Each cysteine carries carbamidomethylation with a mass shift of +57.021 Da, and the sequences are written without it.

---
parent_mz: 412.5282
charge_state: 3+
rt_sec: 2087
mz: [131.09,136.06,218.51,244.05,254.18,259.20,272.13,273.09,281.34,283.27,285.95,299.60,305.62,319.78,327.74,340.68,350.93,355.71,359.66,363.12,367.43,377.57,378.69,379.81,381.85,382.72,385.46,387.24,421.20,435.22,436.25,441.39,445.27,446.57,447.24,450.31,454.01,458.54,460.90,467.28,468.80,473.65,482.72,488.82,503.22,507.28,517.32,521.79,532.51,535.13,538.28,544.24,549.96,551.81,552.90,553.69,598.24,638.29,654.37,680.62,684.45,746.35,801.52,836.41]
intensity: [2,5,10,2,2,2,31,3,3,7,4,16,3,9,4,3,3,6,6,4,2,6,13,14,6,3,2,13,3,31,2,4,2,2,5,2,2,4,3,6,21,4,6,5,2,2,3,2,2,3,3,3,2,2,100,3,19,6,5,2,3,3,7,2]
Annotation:
272.13,y2 +PR
435.22,y3 +Y
218.51,y3^2
598.24,y4 +Y
299.60,y4^2
379.81,y5^2 +C
488.82,y7^2 +FA
552.90,y8^2 +K
638.29,b5
319.78,b5^2
482.72,b7^2 +YY
136.06,imm. Y
436.25,y3 M+1
First choice: MKFACYYPR, probability 0.99
Modified residues: only the fixed ones | Precursor error: +0.0 ppm | Share of listed intensity explained: 55% | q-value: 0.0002 | Neutral mass: 1234.563 Da | Residues the ladder does not order: F3-A4, P8-R9

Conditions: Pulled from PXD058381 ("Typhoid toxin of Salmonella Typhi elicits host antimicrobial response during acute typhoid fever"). The sample derives from Homo sapiens. Recorded for this sample: material: blood plasma, immunodepleted of 14 abundant proteins. Digestion protease: trypsin. Acquisition: CID on LTQ Orbitrap Elite. Expect fragment mass errors of up to 0.5 m/z.